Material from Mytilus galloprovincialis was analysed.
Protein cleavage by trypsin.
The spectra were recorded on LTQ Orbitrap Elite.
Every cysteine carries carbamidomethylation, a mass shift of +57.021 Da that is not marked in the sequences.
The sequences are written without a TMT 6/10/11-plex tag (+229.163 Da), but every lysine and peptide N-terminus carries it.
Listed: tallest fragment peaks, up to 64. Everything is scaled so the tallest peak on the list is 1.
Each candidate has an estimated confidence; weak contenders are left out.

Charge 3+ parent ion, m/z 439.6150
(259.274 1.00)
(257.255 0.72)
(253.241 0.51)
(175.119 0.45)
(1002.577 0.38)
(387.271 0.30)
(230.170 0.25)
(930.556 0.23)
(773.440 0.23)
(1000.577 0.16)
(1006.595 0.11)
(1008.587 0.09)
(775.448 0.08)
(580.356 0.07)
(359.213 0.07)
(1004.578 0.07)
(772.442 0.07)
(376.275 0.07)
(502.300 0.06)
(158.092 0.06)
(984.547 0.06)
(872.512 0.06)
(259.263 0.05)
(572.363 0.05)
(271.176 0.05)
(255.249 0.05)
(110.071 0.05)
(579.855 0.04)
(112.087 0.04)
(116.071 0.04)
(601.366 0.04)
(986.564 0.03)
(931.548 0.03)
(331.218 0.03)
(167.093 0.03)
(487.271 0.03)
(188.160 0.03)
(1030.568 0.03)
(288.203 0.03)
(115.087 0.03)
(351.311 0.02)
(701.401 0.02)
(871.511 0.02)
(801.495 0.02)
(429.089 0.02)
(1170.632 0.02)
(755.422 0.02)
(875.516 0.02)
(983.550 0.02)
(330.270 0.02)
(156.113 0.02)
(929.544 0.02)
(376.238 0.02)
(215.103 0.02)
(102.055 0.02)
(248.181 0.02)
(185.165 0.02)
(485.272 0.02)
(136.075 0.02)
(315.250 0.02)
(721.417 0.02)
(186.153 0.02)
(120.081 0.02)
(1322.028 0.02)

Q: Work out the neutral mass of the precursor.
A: The expression (m/z − 1.00728) × 3 evaluates to 1315.823 Da.

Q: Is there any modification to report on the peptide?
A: The answer is no.

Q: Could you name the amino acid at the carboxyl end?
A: That is arginine (R).

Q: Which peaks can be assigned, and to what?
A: y1 +R = 175.119 | y2 +L = 288.203 | y3 +V = 387.271 | y4 +D = 502.300 | y5 +V = 601.366 | b1 +E = 359.213 | y1-NH3 = 158.092 | y2-NH3 = 271.176 | y4-NH3 = 485.272 | a1 = 331.218 | KVD internal = 572.363 | imm. E = 102.055 | imm. R-NH3 = 112.087 | whole tag = 230.170

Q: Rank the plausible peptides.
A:
1. EKVDVLR [0.99]